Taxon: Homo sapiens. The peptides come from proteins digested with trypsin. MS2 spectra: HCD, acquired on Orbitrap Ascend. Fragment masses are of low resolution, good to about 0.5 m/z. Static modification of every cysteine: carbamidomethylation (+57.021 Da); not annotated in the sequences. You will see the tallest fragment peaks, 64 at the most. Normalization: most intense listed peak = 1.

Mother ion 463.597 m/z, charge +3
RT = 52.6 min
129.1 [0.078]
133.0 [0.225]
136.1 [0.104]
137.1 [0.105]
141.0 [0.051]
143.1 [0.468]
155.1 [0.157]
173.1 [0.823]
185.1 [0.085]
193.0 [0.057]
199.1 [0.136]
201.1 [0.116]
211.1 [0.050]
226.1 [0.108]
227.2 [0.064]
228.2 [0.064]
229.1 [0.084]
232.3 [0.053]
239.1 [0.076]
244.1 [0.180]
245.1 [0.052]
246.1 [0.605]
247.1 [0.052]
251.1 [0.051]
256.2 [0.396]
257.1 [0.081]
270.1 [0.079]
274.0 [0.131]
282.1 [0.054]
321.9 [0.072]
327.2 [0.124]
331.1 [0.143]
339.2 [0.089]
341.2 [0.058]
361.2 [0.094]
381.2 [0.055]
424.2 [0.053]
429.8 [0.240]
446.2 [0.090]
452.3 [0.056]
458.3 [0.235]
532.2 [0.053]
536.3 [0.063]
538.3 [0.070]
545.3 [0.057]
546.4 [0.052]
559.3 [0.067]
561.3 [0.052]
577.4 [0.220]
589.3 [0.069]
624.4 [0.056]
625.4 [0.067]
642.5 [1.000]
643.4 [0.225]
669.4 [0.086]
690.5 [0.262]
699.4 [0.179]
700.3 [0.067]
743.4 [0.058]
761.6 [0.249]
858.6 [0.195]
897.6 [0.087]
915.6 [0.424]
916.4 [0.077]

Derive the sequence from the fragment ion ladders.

The precursor, m/z 463.597 with charge state 3+, has neutral mass 1387.769 Da.

y ladder, starting at 19.018 for water plus a proton, read from the C-terminus:
y 155.1: +136.1 = a gap (residues unknown)
y 226.1: +71.0 = A
y 327.2: +101.1 = T
y 577.4: +250.2 = a gap that could be H + L/I, or S + Y
y 690.5: +113.1 = L/I
y 761.6: +71.1 = A
y 858.6: +97.0 = P
y 915.6: +57.0 = G
Remaining mass between the last y ion and MH+: 473.2 = a gap (residues unknown)

The b series goes from the N-terminus, and its starting value is a proton (1.007):
b2 201.1: +200.1 = a gap that could be A + E, or L/I + S, or T + V
b3 361.2: +160.1 = C(+57.02)
b 699.4: +338.2 = a gap (residues unknown)

b 361.2 plus y 915.6 differs from the neutral mass plus two protons by 113.0 = L/I

These steps get as far as {200.1}CLGPAL{250.2}TA{136.1}, leaving the gaps open. Mass does not tell L from I, so L stands for either.

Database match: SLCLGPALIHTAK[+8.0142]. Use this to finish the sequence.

SL accounts for the 200.1 gap (calc. 200.116).
IH accounts for the 250.2 gap (calc. 250.143).
K[+8.0142] accounts for the 136.1 gap (calc. 136.109).
Whole peptide: calculated 1387.774 Da, measured 1387.769.

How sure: near certain
Assigned peaks:
y1-18 137.1
y1 155.1
a2 173.1
b2 201.1
y2 226.1
y3 327.2
b7-18^2+ 341.2
b3 361.2
y7^2+ 381.2
y8^2+ 429.8
y4-18 or a4 446.2
y9^2+ 458.3
y5-18 559.3
y5 577.4
y12-18^2+ 642.5
y6 690.5
b7 699.4
b7 isotope 700.3
y7-18 743.4
y7 761.6
y8 858.6
y9-18 or a9 897.6
y9 915.6
y9 isotope 916.4